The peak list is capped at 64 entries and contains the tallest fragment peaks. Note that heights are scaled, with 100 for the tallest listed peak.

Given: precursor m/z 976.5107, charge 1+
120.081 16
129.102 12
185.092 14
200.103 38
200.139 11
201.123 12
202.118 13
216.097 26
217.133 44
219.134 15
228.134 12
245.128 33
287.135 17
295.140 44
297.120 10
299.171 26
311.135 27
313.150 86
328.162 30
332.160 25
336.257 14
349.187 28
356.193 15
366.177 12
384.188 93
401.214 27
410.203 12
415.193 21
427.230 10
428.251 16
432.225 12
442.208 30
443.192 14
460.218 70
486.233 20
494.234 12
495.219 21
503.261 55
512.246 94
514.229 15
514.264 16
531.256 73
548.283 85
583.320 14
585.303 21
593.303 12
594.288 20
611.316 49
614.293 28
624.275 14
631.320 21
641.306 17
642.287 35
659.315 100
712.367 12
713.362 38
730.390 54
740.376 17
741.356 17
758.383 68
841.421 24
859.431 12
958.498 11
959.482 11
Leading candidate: FPSQAQVTV, 0.99
Modified residues: none
Chemical formula: C44H69N11O14
Calculated mass: 975.5025 Da
Explained intensity: 69%
Cleavages seen: 7 of 8
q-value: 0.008
Protein: Cholesteryl ester transfer protein (CETP, P11597)
Organism: Homo sapiens
Observed mass: 975.503 Da
Residues the ladder does not order: F1-P2
Fragment matches:
* 120.081 = imm(F)
* 201.123 = y2-H2O
* 217.133 = a2
* 219.134 = y2
* 245.128 = b2
* 287.135 = int. SQA
* 295.140 = int. PSQ-H2O
* 299.171 = int. AQV
* 313.150 = int. PSQ
* 328.162 = int. QAQ
* 332.160 = b3
* 384.188 = int. PSQA
* 415.193 = int. SQAQ
* 427.230 = int. QAQV
* 428.251 = y4-H2O
* 432.225 = a4
* 442.208 = b4-H2O
* 443.192 = b4-NH3
* 460.218 = b4
* 503.261 = a5
* 512.246 = int. PSQAQ
* 514.229 = b5-NH3
* 531.256 = b5
* 611.316 = int. PSQAQV
* 631.320 = a6
* 641.306 = b6-H2O
* 642.287 = b6-NH3
* 659.315 = b6
* 730.390 = a7
* 740.376 = b7-H2O
* 741.356 = b7-NH3
* 758.383 = b7
* 841.421 = b8-H2O
* 859.431 = b8
* 958.498 = parent-H2O
* 959.482 = parent-NH3

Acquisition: Origin (species): Homo sapiens. Conditions of this sample: extract: HLA-I bound peptides (immunoprecipitation). Proteolytic digestion was not part of the sample preparation. The instrument was Orbitrap Fusion Lumos, and the fragmentation method was HCD.